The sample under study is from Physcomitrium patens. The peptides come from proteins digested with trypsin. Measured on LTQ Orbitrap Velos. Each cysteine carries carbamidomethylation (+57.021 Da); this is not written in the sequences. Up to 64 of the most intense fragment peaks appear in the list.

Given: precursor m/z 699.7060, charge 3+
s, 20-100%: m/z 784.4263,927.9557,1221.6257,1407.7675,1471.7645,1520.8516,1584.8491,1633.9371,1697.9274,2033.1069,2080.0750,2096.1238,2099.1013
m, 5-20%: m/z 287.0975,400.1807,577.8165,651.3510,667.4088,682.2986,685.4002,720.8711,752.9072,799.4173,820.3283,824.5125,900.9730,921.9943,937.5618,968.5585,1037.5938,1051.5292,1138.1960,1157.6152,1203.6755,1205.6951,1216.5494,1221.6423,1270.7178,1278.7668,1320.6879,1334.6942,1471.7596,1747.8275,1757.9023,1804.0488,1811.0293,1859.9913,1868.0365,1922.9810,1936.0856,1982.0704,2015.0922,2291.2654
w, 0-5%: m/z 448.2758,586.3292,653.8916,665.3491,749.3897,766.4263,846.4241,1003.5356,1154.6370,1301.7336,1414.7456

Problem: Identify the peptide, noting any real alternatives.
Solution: DNGLLLHIHRAM(+15.99)HAVLDR
Probability correct: 98%

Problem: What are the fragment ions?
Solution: y10+ (1221.6257), y11+ (1334.6942), y12+ (1471.7645), y13+ (1584.8491), y14+ (1697.9274), y15+ (1811.0293), y16+ (1868.0365), y17+ (1982.0704), b3+ (287.0975), b4+ (400.1807), b17+ (1922.9810), y12-CH4SO+ (1407.7675), y13-CH4SO+ (1520.8516), y13-NH3++ (784.4263), y14-CH4SO+ (1633.9371), y16-CH4SO+ (1804.0488)

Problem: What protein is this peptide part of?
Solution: Ribulose bisphosphate carboxylase large chain (rbcL, P34915), residues 286 to 303.

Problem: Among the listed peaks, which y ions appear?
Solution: y10, y11, y12, y13, y14, y15, y16 and y17.

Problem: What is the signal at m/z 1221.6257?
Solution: m/z 1221.6257 represents y10+, namely the last 10 residues (HRAMHAVLDR), charge 1+.